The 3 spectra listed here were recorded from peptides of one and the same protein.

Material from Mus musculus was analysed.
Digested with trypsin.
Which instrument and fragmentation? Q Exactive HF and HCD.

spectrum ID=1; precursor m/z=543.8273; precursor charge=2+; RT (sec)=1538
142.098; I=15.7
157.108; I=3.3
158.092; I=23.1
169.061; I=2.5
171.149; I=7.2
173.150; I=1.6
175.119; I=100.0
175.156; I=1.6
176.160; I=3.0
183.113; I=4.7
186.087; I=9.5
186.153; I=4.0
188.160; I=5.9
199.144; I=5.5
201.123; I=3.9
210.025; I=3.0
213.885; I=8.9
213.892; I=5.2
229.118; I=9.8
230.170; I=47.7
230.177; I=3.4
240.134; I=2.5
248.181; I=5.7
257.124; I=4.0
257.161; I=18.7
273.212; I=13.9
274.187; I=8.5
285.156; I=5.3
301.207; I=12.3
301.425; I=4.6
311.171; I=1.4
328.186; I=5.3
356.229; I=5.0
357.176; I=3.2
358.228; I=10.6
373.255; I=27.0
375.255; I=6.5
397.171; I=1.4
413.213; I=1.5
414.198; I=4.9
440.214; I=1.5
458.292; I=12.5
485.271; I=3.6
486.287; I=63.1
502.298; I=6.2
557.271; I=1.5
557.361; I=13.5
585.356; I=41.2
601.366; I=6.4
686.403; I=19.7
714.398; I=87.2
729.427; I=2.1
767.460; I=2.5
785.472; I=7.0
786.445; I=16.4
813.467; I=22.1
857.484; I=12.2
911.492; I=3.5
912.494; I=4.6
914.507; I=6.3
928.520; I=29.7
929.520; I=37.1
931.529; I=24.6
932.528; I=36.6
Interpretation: (tmt)-AGQVEVVR
Confidence in the match: 99%
Peak labels:
157.108 → y1-H2O
158.092 → y1-NH3
171.149 → int(VV-CO)
175.119 → y1
186.087 → int(GQ)
199.144 → int(VV)
201.123 → int(VE-CO)
229.118 → int(VE)
230.170 → tag ion
257.161 → y2-NH3
273.212 → a1
274.187 → y2
285.156 → int(GQV)
301.207 → b1
328.186 → int(VEV)
356.229 → y3-NH3
357.176 → int(QVE)
358.228 → b2
373.255 → y3
414.198 → int(GQVE)
458.292 → a3
485.271 → y4-NH3
486.287 → b3
502.298 → y4
557.361 → a4
585.356 → b4
601.366 → y5
686.403 → a5
714.398 → b5
729.427 → y6
785.472 → a6
786.445 → y7
813.467 → b6

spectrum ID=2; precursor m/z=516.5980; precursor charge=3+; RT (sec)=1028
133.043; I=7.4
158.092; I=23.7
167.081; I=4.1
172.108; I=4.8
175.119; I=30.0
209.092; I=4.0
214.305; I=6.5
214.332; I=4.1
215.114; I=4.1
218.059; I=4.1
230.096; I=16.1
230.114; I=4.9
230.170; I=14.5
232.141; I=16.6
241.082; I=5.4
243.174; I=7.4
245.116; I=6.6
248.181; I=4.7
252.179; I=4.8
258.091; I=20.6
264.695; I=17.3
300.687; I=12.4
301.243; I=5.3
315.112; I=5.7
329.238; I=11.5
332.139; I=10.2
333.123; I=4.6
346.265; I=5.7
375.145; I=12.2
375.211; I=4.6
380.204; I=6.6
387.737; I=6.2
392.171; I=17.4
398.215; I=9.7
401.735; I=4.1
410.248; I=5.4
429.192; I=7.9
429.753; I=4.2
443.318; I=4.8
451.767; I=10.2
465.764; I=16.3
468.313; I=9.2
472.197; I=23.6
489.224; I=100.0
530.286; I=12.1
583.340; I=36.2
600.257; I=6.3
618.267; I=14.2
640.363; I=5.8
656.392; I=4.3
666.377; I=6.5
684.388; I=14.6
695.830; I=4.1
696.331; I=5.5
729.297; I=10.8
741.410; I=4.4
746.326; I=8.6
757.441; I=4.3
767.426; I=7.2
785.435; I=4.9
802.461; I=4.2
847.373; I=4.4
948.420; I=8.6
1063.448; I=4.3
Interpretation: (tmt)-VRDTTQEPC(cam)GR
Confidence in the match: 99%
Peak labels:
133.043 → C(cam) immonium
158.092 → y1-NH3
175.119 → y1
215.114 → y2-NH3
218.059 → int(C(cam)G)
230.096 → int(PC(cam)-CO)
230.114 → int(TQ)
230.170 → tag ion
232.141 → y2
243.174 → b2²⁺
245.116 → y4²⁺
258.091 → int(PC(cam))
300.687 → b3²⁺
301.243 → a1
315.112 → int(PC(cam)G)
329.238 → b1
375.145 → y3-NH3
392.171 → y3
401.735 → b5²⁺
465.764 → b6²⁺
468.313 → b2-NH3
472.197 → y4-NH3
489.224 → y4
530.286 → b7²⁺
583.340 → b3-NH3
600.257 → y5-H2O
618.267 → y5
684.388 → b4-NH3
729.297 → y6-NH3
746.326 → y6
785.435 → b5-NH3
802.461 → b5
847.373 → y7
948.420 → y8
1063.448 → y9

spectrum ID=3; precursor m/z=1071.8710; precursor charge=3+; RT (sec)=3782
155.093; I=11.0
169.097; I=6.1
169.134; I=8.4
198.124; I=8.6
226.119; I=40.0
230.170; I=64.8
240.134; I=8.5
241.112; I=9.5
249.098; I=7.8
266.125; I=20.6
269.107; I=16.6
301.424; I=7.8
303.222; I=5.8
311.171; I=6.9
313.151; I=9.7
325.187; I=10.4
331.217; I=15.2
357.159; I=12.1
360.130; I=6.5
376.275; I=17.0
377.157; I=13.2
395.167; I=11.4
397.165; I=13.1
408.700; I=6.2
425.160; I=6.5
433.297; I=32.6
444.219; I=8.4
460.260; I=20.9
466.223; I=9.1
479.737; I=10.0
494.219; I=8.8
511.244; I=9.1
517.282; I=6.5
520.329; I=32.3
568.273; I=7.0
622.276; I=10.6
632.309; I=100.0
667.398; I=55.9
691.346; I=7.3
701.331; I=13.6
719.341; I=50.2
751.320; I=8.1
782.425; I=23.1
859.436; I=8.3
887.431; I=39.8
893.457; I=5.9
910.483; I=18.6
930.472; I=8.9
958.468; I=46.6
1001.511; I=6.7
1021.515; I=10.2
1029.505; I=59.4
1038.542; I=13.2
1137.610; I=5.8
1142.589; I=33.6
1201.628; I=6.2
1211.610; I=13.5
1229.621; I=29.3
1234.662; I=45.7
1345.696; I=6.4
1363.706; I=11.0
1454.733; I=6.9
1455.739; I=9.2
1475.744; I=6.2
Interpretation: (tmt)-TEGDSPAAALSPQMHQEPVQQDFSGK(tmt)
Confidence in the match: 99%
Peak labels:
169.097 → int(PA)
198.124 → int(PQ-CO)
226.119 → int(PQ)
230.170 → tag ion
240.134 → int(PAA)
241.112 → int(MH-CO)
266.125 → int(HQ)
269.107 → int(MH)
303.222 → a1
311.171 → int(PAAA)
313.151 → int(SPQ)
325.187 → int(PVQ)
331.217 → b1
357.159 → int(PQM)
376.275 → y1
377.157 → int(HQE-H2O)
395.167 → int(HQE)
397.165 → int(QMH)
433.297 → y2
460.260 → b2
494.219 → int(PQMH)
517.282 → b3
520.329 → y3
568.273 → int(PVQQD)
622.276 → int(PQMHQ)
632.309 → b4
667.398 → y4
691.346 → a5
701.331 → b5-H2O
719.341 → b5
751.320 → int(PQMHQE)
782.425 → y5
859.436 → a7
887.431 → b7
893.457 → y6-NH3
910.483 → y6
930.472 → a8
958.468 → b8
1001.511 → a9
1021.515 → y7-NH3
1029.505 → b9
1038.542 → y7
1137.610 → y8
1142.589 → b10
1201.628 → a11
1211.610 → b11-H2O
1229.621 → b11
1234.662 → y9
1345.696 → y10-H2O
1363.706 → y10
1454.733 → b13
1455.739 → b13 M+1

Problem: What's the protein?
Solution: Ankyrin-2 (Ank2, Q8C8R3).